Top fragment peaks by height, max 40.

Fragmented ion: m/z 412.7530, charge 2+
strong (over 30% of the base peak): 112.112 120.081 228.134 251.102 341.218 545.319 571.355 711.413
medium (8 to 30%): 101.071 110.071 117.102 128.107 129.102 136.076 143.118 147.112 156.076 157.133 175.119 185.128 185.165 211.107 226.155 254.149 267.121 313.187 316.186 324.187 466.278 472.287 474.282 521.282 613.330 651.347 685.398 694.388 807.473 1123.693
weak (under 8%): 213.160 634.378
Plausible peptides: {"(+26.02)-LNVRPSI": 0.65}
Precursor neutral mass: 823.491 Da
Explained peaks: a1 = 112.11; a2 = 226.16; y4-17^2 = 228.13; b2 = 254.15; y3 = 316.19; y4 = 472.29; y5 = 571.36; y6 = 685.40

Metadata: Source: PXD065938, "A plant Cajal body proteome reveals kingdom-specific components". Species: Nicotiana benthamiana. The sample: material: leaf nuclear fractions and isolated Cajal bodies; extract: fluorescence-activated sorted nuclei and particles, crosslink reversed; method: label-free, Orbitrap Exploris 480, top20 HCD; pooled peak list. Digest: trypsin. Charge deconvolution was applied to those fragments whose charge was readable.